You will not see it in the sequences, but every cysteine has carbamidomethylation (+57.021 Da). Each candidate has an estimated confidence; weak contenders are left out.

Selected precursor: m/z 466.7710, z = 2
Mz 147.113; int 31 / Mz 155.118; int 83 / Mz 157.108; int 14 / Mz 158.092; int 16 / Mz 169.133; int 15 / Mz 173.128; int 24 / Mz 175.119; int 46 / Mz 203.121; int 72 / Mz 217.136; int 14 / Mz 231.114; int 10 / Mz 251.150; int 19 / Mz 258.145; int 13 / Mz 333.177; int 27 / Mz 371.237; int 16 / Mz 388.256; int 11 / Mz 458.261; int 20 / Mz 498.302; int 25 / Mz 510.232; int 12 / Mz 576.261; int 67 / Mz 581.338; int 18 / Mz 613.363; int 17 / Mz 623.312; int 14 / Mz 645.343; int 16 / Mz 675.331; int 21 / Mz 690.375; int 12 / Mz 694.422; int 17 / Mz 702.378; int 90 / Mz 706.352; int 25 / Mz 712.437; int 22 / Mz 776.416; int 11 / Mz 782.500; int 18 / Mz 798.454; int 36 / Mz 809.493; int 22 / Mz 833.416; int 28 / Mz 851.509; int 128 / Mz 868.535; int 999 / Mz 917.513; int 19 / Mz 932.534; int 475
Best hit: RVLEM(ox)LR
Posterior probability: 0.85
Other possibilities: RIVEM(ox)IR 0.05
Modified residues: oxidation on M5
Monoisotopic mass: 931.5273 Da
Error: +0.1 ppm
Explained intensity: 27%
Protein match: Large ribosomal subunit protein eL36 (rpl-36, P49181)
Measured neutral mass: 931.527 Da
Stretches of unproven order: R1-E4
Labelled peaks, assuming the first:
- y1-18, 157.108
- y1-17, 158.092
- y1, 175.119
- precursor-17(2+), 458.261
- b4, 498.302
- b5-64, 581.338
- y5-64, 613.363
- b5, 645.343
- b6-64, 694.422
- y6-64, 712.437
- precursor, 932.534

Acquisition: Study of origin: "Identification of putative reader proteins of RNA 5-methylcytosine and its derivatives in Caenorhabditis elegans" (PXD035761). Source species: Caenorhabditis elegans. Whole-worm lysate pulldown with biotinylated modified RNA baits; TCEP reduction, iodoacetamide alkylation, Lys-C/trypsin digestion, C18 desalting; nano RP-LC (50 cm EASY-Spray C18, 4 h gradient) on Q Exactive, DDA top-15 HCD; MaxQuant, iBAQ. Experimental condition: material: whole worm lysate, RNA bait pulldown; time: gravid adult; medium: NGM plates with E. coli HB101. Proteolysis was carried out with trypsin. What were the spectra measured on? Q Exactive. Processing: isotope clusters collapsed and converted to charge 1; other peaks left as measured.